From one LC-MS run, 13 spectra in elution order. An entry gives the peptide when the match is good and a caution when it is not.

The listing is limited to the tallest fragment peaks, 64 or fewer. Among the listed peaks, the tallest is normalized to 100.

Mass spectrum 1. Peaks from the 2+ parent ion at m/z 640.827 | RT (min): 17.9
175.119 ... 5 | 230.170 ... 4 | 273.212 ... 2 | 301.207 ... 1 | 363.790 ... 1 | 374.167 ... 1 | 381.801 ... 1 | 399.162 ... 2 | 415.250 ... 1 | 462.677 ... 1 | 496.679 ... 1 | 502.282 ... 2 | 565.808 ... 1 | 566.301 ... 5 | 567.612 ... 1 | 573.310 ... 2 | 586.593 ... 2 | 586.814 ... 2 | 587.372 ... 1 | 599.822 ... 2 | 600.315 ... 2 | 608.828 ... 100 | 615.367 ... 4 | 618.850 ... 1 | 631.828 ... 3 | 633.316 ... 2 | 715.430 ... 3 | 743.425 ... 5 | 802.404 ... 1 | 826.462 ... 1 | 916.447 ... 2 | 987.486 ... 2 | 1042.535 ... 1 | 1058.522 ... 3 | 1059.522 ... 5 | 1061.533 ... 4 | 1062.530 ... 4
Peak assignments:
175.12  y1
230.17  tag ion
273.21  a1
301.21  b1
374.17  y3-NH3
415.25  b2
502.28  b3
587.37  a4
608.83  prec-CH4SO 2+
615.37  b4
631.83  prec-H2O 2+
715.43  a5
743.43  b5
802.40  y7-CH4SO
826.46  b6-CH4SO
916.45  y8-CH4SO
1042.54  b8-CH4SO
Proposed sequence: [TMT6plex]-ANSLQM[Oxidation]SER
Confidence in the match: 0.90
Could also be: none found
Backbone bonds with an ion: 6 of 8
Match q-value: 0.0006
Order not shown by the fragments: M6-E8

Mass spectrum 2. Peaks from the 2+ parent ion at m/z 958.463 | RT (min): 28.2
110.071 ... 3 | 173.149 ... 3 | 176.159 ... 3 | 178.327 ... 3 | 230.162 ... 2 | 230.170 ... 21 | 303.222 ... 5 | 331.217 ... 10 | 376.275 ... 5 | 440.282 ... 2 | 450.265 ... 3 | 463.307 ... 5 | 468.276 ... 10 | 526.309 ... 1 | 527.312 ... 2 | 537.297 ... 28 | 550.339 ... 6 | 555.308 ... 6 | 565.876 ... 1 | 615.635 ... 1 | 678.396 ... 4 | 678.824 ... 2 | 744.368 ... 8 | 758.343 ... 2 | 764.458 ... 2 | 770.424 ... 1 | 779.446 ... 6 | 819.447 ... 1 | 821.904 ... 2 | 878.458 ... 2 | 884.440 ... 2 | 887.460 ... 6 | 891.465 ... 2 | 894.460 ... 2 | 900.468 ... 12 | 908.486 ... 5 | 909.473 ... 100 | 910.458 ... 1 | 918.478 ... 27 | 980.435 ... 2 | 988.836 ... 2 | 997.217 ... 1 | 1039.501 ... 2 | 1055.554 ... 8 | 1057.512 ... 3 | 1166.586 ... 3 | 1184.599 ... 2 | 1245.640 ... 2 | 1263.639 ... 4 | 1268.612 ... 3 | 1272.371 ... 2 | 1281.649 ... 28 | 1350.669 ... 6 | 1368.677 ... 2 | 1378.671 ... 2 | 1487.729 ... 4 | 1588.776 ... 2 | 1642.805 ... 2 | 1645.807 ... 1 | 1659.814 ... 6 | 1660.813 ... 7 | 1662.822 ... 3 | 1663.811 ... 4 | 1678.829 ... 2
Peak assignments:
110.07  immonium H
230.17  tag ion
303.22  a1
331.22  b1
376.28  y1
440.28  a2
450.27  b2-H2O
463.31  y2
468.28  b2
537.30  b3-H3PO4
550.34  y3
678.40  y4
744.37  y11-H3PO4 2+
779.45  y5
891.47  y6-NH3
908.49  y6
909.47  prec-H3PO4 2+
910.46  b6-H3PO4
1039.50  b7-H3PO4
1055.55  y7
1166.59  y8-H2O
1184.60  y8
1263.64  y9-H2O
1268.61  b9-H3PO4
1281.65  y9
1350.67  y10-H3PO4
1487.73  y11-H3PO4
Proposed sequence: [TMT6plex]-THS[Phospho]PEFETQSSK[TMT6plex]
Confidence in the match: 0.99
Could also be: none found
Backbone bonds with an ion: 11 of 11
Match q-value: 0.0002
Order not shown by the fragments: none

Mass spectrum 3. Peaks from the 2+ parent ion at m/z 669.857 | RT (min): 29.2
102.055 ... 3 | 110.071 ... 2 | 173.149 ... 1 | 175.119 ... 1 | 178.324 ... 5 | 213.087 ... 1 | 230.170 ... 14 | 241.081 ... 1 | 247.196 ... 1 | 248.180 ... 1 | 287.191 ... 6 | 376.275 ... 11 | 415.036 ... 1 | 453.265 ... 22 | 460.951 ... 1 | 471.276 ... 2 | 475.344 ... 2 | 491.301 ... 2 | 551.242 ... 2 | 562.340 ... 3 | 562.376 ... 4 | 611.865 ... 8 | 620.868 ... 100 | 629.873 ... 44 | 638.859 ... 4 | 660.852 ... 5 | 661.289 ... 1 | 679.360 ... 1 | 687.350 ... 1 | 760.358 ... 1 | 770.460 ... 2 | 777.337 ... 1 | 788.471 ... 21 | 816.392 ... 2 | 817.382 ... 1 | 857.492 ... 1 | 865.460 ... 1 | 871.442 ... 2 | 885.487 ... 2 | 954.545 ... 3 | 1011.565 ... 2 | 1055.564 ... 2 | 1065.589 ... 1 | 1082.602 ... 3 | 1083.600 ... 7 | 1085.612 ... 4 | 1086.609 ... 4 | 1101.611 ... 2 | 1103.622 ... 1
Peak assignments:
102.06  immonium E
230.17  tag ion
287.19  b1
376.28  y1
453.27  b3-H3PO4
475.34  y2
551.24  b3
562.38  y3
620.87  prec-H3PO4 2+
660.85  prec-H2O 2+
679.36  b5-H3PO4
770.46  y5-H2O
777.34  b5
788.47  y5
857.49  y6-H3PO4
865.46  b7-H3PO4
954.55  y7-H3PO4
Proposed sequence: [TMT6plex]-GPS[Phospho]PESVK[TMT6plex]
Confidence in the match: 0.99
Could also be: none found
Backbone bonds with an ion: 5 of 7
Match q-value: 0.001
Order not shown by the fragments: P2-S3, P4-E5

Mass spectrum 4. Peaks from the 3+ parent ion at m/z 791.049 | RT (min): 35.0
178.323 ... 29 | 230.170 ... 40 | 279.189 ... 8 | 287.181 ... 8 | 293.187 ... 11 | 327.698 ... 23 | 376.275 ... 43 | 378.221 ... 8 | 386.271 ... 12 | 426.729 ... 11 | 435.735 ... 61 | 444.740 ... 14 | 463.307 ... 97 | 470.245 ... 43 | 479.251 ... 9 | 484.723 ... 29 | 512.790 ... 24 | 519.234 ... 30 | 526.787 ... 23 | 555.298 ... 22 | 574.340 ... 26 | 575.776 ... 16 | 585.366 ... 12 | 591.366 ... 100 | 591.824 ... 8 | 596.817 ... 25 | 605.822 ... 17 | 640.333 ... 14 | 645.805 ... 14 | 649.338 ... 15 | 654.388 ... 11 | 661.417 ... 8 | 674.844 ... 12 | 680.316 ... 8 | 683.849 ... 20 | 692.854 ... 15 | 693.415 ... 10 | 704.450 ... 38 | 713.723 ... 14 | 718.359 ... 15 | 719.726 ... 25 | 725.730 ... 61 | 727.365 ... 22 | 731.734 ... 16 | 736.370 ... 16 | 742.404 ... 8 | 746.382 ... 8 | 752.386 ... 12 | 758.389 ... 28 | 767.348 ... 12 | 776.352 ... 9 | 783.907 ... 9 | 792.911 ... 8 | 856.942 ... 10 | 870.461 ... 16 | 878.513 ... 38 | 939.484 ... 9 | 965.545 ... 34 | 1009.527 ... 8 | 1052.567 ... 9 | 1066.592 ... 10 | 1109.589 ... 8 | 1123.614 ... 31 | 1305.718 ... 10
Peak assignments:
230.17  tag ion
287.18  y3-H2O 2+
293.19  b3 2+
327.70  b4-H3PO4 2+
376.28  y1
378.22  b5-H3PO4 2+
386.27  b1
435.74  b6-H3PO4 2+
463.31  y2
484.72  b6 2+
519.23  b7-H3PO4 2+
574.34  y3-NH3
575.78  b8-H3PO4 2+
585.37  b3
591.37  y3
654.39  b4-H3PO4
704.45  y4
758.39  prec-H3PO4 3+
870.46  b6-H3PO4
878.51  y6
965.55  y7
1066.59  y8
1123.61  y9
1305.72  y11-H3PO4
Proposed sequence: [TMT6plex]-RAQS[Phospho]TDS[Phospho]LGTSSSLQSK[TMT6plex]
Confidence in the match: 0.95
Could also be: none found
Backbone bonds with an ion: 11 of 16
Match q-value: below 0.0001
Order not shown by the fragments: A2-Q3, S4-D6, S7-L8

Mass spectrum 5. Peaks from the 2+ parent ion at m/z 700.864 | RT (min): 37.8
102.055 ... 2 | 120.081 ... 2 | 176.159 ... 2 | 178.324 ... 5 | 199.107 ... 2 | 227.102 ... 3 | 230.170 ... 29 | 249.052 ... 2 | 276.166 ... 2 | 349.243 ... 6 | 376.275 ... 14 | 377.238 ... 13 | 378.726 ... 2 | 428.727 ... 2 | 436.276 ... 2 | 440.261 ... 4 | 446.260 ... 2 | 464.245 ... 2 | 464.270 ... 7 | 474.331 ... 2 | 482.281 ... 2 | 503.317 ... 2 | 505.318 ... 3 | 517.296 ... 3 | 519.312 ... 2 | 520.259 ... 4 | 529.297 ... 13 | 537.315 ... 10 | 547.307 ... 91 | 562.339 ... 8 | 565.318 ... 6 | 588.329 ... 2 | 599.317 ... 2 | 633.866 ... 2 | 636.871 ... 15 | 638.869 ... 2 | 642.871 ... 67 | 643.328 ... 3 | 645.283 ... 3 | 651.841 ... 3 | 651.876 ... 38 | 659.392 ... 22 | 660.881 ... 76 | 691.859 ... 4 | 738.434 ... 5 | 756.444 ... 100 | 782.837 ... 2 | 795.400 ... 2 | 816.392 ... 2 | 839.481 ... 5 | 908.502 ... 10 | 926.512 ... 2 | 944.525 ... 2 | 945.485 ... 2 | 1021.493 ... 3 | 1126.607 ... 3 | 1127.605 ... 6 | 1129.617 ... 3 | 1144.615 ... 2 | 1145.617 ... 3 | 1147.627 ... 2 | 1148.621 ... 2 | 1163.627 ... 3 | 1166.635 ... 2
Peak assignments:
102.06  immonium E
120.08  immonium F
230.17  tag ion
349.24  a1
376.28  y1
377.24  b1
378.73  y5 2+
436.28  a2
446.26  b2-H2O
464.27  b2
505.32  y2
547.31  b3-H3PO4
562.34  y3
645.28  b3
651.88  prec-H3PO4 2+
659.39  y4
691.86  prec-H2O 2+
738.43  y5-H2O
756.44  y5
839.48  y6-H3PO4
926.51  y7-H3PO4
Proposed sequence: [TMT6plex]-FST[Phospho]PPGEK[TMT6plex]
Confidence in the match: 0.99
Could also be: none found
Backbone bonds with an ion: 7 of 7
Order not shown by the fragments: none

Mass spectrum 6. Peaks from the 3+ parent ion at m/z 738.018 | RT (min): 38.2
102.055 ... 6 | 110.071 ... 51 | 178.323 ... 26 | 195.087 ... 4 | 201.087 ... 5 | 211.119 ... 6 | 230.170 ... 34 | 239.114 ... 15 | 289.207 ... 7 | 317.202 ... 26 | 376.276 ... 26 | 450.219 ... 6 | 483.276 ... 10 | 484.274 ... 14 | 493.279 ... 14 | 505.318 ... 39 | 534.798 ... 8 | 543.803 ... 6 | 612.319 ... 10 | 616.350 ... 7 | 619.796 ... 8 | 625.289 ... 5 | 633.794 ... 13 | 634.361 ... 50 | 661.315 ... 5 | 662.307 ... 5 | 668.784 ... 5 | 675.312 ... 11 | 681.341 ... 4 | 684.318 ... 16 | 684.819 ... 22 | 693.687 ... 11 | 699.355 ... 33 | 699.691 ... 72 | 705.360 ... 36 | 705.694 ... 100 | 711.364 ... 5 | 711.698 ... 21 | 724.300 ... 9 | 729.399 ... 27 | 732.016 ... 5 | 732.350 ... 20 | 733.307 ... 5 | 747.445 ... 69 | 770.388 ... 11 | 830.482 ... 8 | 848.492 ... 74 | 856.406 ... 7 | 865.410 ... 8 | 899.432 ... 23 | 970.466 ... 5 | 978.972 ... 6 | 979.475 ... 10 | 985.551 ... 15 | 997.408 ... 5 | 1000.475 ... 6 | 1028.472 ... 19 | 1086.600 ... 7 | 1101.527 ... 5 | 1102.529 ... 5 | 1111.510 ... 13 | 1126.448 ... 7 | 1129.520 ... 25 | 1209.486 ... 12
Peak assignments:
102.06  immonium E
110.07  immonium H
201.09  int AE
211.12  int TH-CO
230.17  tag ion
239.11  int TH
289.21  a1
317.20  b1
376.28  y1
483.28  b3-H3PO4
484.27  y6-H2O 2+
493.28  y6 2+
505.32  y2
534.80  y7-H2O 2+
543.80  y7 2+
612.32  b4-H3PO4
616.35  y3-H2O
633.79  b10-H3PO4 2+
634.36  y3
684.32  b11-H3PO4 2+
684.82  b11-H3PO4 2+ isotope
699.36  b5-H3PO4
705.36  prec-H3PO4 3+
724.30  b11-H2O 2+
732.02  prec-H2O 3+
732.35  prec-NH3 3+
733.31  b11 2+
747.45  y4
770.39  b6-H3PO4
830.48  y5-H2O
848.49  y5
899.43  b7-H3PO4
985.55  y6
997.41  b7
1028.47  b8-H3PO4
1086.60  y7
1126.45  b8
1129.52  b9-H3PO4
1209.49  b9-H2O
Proposed sequence: [TMT6plex]-SPS[Phospho]ESAEETHTLEEK[TMT6plex]
Confidence in the match: 0.55
Could also be: [TMT6plex]-SPSES[Phospho]AEETHTLEEK[TMT6plex] [0.30]; [TMT6plex]-S[Phospho]PSESAEETHTLEEK[TMT6plex] [0.10]
The peaks do not settle the modification site.

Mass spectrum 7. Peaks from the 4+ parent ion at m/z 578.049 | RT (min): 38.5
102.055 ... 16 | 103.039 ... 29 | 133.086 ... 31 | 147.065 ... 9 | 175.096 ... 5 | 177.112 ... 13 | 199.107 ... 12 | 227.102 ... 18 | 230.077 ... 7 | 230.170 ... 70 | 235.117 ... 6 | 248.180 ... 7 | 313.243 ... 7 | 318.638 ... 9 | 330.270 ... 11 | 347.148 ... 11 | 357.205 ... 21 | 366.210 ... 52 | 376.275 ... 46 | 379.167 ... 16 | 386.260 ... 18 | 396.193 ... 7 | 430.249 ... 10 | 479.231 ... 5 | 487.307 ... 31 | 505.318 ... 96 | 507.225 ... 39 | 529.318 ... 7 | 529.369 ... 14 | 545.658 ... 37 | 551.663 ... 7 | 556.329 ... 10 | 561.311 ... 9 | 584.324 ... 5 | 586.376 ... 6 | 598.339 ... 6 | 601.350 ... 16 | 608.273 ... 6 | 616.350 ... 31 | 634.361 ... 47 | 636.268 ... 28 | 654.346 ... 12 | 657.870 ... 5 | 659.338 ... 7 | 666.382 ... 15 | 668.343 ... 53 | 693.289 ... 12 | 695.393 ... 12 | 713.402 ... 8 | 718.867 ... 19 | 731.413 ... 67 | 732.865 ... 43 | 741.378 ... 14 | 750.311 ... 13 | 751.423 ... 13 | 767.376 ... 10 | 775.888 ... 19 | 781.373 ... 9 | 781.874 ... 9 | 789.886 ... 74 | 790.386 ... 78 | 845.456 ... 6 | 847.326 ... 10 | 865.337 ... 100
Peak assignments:
102.06  immonium E
199.11  int PE-CO
227.10  int PE
230.08  int GGD
230.17  tag ion
357.21  y4-H2O 2+
366.21  y4 2+
376.28  y1
379.17  b1
479.23  a2
487.31  y2-H2O
505.32  y2
507.23  b2
586.38  int DIK[TMT6plex]
601.35  int K[TMT6plex]EN
608.27  a3
616.35  y3-H2O
634.36  y3
636.27  b3
657.87  y7-NH3 2+
659.34  b8-H2O 2+
666.38  y7 2+
668.34  b8 2+
693.29  b4
713.40  y4-H2O
731.41  y4
732.87  b9 2+
750.31  b5
781.37  b10-NH3 2+
781.87  b10-NH3 2+ isotope
789.89  b10 2+
790.39  b10 2+ isotope
845.46  y5
847.33  b6-H2O
865.34  b6
Proposed sequence: [TMT6plex]-C[Methylthio]QEGGDIK[TMT6plex]ENPEEK[TMT6plex]
Confidence in the match: 0.99
Could also be: none found
Backbone bonds with an ion: 13 of 13
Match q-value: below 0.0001
Order not shown by the fragments: none

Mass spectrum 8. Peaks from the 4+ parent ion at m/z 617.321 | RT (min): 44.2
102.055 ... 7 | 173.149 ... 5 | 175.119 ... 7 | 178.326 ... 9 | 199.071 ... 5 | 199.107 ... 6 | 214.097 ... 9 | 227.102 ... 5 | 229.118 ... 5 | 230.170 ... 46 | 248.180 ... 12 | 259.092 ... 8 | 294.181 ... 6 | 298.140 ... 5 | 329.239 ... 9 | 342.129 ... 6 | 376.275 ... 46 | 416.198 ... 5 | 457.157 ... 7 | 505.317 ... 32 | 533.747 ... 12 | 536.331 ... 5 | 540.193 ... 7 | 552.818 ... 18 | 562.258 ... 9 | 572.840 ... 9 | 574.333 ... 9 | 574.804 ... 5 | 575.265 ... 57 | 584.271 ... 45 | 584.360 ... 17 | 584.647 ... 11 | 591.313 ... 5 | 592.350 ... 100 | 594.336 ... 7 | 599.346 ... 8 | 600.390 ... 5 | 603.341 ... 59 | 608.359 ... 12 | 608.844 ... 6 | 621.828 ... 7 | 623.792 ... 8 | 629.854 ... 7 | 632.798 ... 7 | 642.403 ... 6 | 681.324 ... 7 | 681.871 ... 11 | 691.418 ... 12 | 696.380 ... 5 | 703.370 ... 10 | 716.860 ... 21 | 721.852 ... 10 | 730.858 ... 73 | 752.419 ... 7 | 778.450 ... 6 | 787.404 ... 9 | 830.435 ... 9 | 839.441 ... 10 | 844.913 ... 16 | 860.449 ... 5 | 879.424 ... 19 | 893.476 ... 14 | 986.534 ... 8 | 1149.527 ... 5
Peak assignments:
102.06  immonium E
199.11  int PT
229.12  int ID
230.17  tag ion
294.18  int PPV
376.28  y1
505.32  y2
533.75  b8 2+
575.27  b9-H2O 2+
584.27  b9 2+
592.35  y3
599.35  b4-H3PO4
623.79  b10-H2O 2+
632.80  b10 2+
681.32  b11 2+
681.87  b12-H3PO4 2+
691.42  y4
721.85  b12-H2O 2+
730.86  b12 2+
778.45  y5
787.40  b13 2+
839.44  b15-H3PO4 2+
844.91  b14 2+
879.42  b15-H2O 2+
893.48  y6
1149.53  b9-H2O
Proposed sequence: [TMT6plex]-SGRS[Phospho]PTGNTPPVIDSVSEK[TMT6plex]
Confidence in the match: 0.65
Could also be: [TMT6plex]-S[Phospho]GRSPTGNTPPVIDSVSEK[TMT6plex] [0.15]; [TMT6plex]-SGRSPT[Phospho]GNTPPVIDSVSEK[TMT6plex] [0.10]; [TMT6plex]-SGRSPTGNT[Phospho]PPVIDSVSEK[TMT6plex] [0.10]
The peaks do not settle the modification site.

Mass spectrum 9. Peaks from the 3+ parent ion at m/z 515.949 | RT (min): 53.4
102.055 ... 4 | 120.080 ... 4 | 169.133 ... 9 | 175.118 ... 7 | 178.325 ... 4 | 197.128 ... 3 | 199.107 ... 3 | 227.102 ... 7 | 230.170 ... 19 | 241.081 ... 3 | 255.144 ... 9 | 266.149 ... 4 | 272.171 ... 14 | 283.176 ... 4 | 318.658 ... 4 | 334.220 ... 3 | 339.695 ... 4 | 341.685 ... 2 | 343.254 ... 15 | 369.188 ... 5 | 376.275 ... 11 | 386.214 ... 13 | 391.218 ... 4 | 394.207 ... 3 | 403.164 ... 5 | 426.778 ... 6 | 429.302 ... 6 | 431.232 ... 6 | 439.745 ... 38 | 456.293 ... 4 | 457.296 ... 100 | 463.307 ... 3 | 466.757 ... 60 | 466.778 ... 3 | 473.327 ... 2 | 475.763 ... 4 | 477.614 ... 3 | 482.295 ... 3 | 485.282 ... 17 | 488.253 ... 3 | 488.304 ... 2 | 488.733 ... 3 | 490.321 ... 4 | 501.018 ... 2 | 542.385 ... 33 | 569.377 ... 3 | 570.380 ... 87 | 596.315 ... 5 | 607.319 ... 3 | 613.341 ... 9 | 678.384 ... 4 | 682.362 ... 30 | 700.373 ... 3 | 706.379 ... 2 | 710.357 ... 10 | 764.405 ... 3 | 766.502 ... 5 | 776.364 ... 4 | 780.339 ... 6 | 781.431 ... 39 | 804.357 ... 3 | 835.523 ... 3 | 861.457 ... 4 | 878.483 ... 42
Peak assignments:
169.13  int PV-CO
175.12  y1
197.13  int PV
230.17  tag ion
255.14  y2-NH3
272.17  y2
341.69  y6-H3PO4 2+
343.25  b1
369.19  y3-NH3
386.21  y3
391.22  y7-H3PO4 2+
429.30  a2
439.75  y8-H3PO4 2+
457.30  b2
485.28  y4
488.73  y8 2+
542.39  a3
570.38  b3
596.32  y5-NH3
613.34  y5
682.36  y6-H3PO4
766.50  b5
780.34  y6
781.43  y7-H3PO4
835.52  b6-H3PO4
878.48  y8-H3PO4
Proposed sequence: [TMT6plex]-LNIPVS[Phospho]QVNPR
Confidence in the match: 0.99
Could also be: none found
Backbone bonds with an ion: 9 of 10
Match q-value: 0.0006
Order not shown by the fragments: P4-V5

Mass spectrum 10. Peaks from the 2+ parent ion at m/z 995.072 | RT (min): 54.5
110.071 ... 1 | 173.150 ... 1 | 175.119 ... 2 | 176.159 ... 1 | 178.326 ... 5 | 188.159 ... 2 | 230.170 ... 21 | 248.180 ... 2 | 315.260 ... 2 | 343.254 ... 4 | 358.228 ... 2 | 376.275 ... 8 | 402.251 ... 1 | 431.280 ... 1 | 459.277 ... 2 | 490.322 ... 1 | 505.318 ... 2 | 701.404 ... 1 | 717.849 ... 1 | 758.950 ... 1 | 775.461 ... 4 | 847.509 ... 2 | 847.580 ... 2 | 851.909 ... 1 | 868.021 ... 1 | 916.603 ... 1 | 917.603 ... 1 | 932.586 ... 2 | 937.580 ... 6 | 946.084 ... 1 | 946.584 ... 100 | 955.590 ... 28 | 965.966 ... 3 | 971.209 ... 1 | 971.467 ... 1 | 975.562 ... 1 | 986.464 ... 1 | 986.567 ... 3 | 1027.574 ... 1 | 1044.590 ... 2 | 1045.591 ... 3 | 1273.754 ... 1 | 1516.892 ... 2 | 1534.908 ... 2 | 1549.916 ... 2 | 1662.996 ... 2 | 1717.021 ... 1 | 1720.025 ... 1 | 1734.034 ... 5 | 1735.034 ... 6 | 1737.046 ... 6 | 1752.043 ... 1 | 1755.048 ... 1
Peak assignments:
230.17  tag ion
315.26  a1
343.25  b1
376.28  y1
490.32  b2
505.32  y2
847.51  y6
847.58  b3
916.60  b4-H3PO4
917.60  b4-H3PO4 isotope
946.08  prec-H3PO4 2+
975.56  y7
986.57  prec-NH3 2+
1044.59  y8-H3PO4
1045.59  y8-H3PO4 isotope
1273.75  b8-H3PO4
Proposed sequence: [TMT6plex]-IFK[TMT6plex]S[Phospho]QGTALEK[TMT6plex]
Confidence in the match: 0.90
Could also be: none found
Backbone bonds with an ion: 7 of 10
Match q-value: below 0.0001
Order not shown by the fragments: G6-L9

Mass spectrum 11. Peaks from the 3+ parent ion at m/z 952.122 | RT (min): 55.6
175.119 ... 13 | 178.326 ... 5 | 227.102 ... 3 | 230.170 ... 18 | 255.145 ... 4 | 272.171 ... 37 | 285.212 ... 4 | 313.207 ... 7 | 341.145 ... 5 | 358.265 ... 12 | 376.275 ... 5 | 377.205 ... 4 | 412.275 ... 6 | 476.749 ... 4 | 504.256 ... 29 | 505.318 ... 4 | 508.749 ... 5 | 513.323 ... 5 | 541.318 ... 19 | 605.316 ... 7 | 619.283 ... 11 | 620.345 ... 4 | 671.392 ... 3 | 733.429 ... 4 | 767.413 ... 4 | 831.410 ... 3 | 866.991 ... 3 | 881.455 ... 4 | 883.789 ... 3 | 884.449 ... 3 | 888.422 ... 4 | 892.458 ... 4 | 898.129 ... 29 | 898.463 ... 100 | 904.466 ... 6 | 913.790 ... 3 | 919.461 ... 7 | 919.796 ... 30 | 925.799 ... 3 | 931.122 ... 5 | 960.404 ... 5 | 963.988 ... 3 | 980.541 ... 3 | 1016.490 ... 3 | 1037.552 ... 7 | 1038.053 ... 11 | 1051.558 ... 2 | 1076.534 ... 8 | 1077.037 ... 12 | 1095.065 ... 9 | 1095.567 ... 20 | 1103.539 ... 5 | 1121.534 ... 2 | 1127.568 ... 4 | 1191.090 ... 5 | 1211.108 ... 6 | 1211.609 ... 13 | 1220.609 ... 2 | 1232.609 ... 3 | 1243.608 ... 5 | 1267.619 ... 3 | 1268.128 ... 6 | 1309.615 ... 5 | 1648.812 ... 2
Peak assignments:
175.12  y1
230.17  tag ion
255.15  y2-NH3
272.17  y2
341.15  int PEN
377.21  b1
412.28  b2-CH4SO
504.26  y4-H3PO4
541.32  b3-CH4SO
605.32  b3
619.28  y5-H3PO4
767.41  b5-CH4SO
831.41  b5
881.46  b6-CH4SO
919.46  prec-H3PO4 3+
960.40  y8-H3PO4
1016.49  b7
1051.56  b8-CH4SO
1076.53  y19-H3PO4 2+
1077.04  y19-H3PO4 2+ isotope
Proposed sequence: [TMT6plex]-M[Oxidation]VEPENAVTITPLRPEDDYS[Phospho]PR
Confidence in the match: 0.90
Could also be: none found
Backbone bonds with an ion: 6 of 21
Order not shown by the fragments: V2-E3, P4-E5, N6-A7, V8-S20

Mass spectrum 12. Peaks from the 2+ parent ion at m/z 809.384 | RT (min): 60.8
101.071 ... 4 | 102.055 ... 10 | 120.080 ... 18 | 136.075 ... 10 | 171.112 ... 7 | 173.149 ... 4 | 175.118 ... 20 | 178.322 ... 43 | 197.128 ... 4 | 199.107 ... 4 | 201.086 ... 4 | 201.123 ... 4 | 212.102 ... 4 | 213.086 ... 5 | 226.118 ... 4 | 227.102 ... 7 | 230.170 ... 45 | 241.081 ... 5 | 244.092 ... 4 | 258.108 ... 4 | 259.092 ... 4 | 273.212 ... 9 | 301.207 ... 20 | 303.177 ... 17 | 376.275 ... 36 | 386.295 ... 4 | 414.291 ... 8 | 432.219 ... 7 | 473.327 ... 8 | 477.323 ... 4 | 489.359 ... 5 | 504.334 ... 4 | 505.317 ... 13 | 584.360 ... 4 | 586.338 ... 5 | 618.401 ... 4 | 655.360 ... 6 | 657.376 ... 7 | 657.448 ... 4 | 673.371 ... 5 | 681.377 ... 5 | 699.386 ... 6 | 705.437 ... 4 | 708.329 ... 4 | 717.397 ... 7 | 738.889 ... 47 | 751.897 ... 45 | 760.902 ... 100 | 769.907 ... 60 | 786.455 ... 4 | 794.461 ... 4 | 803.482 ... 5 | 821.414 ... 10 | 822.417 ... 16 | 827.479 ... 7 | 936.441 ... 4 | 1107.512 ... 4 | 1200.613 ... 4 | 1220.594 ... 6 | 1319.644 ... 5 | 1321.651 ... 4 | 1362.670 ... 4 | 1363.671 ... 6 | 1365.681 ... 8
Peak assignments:
101.07  immonium Q
102.06  immonium E
120.08  immonium F
175.12  y1
230.17  tag ion
273.21  a1
301.21  b1
303.18  y2
386.30  a2
414.29  b2
432.22  y3
584.36  b4-H3PO4
699.39  b5-H3PO4
708.33  y5
821.41  y6
936.44  y7
Proposed sequence: [TMT6plex]-ALTS[Phospho]DIFEEQR
Confidence in the match: 0.75
Could also be: [TMT6plex]-ALT[Phospho]SDIFEEQR [0.15]
The peaks do not settle the modification site.

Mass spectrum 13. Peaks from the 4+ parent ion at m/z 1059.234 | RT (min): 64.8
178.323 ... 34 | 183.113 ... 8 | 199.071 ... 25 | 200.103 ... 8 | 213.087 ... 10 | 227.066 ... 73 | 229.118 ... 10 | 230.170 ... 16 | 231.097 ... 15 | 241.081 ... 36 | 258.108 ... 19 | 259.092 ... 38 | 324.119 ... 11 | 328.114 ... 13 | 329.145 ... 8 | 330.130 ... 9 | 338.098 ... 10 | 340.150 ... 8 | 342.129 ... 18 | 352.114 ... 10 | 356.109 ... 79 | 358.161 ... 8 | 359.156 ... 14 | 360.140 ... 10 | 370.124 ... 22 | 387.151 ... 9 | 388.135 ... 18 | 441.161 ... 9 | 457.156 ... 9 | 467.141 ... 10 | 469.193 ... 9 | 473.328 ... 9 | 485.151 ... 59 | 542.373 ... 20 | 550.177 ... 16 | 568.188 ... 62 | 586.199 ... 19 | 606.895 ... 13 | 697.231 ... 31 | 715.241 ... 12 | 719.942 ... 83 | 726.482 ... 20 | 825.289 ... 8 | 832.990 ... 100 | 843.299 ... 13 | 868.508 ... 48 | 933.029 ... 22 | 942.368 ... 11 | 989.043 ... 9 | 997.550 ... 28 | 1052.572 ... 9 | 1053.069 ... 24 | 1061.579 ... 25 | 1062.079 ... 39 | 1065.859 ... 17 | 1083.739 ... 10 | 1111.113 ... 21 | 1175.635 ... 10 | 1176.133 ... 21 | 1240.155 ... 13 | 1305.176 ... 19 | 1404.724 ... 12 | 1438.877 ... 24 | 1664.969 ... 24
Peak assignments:
200.10  int AQ
213.09  int ET-H2O
227.07  b2-H3PO4
229.12  int VE
230.17  tag ion
231.10  int ET
241.08  int EE-H2O
258.11  int EQ
259.09  int EE
329.15  int EAQ
330.13  int EEA
340.15  int VEE-H2O
342.13  int EET-H2O
356.11  b3-H3PO4
358.16  int VEE
359.16  int TEQ
360.14  int EET
370.12  int EEE-H2O
387.15  int QEE
388.14  int EEE
473.33  y2
485.15  b4-H3PO4
542.37  y5 2+
586.20  b5-H3PO4
606.90  y6 2+
715.24  b6-H3PO4
719.94  y8 2+
726.48  y4
832.99  y10 2+
843.30  b7-H3PO4
868.51  y11 2+
933.03  y12 2+
942.37  b8-H3PO4
989.04  y13-NH3 2+
997.55  y13 2+
1052.57  y14-H2O 2+
1053.07  y14-NH3 2+
1061.58  y14 2+
1062.08  y14 2+ isotope
1083.74  y5
1111.11  y15 2+
1175.64  y16 2+
1176.13  y16 2+ isotope
1240.16  y17 2+
1438.88  y8
1664.97  y10
Proposed sequence: [Acetyl]-S[Phospho]DEETEQVEEEAQEEEVQEEAPEPEEK[TMT6plex]PRPK[TMT6plex]
Confidence in the match: 0.99
Could also be: none found
Backbone bonds with an ion: 13 of 30
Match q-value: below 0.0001
Order not shown by the fragments: S1-E14, P22-E23, P24-E25, P28-R29, P30-K31

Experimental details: The origin of the sample is Mus musculus. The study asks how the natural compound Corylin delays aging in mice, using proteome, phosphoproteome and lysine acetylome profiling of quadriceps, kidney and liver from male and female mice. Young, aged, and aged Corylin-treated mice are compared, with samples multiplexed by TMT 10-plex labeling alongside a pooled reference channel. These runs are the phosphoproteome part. Conditions of this sample: strain: C57BL/6J; material: quadriceps muscle; extract: TiO2 phosphopeptide enrichment (acetyl-lysine flow-through); sex: female; mixed groups: young, aged, aged + Corylin, pooled reference. Proteins were digested with trypsin. The instrument was Orbitrap Fusion Lumos.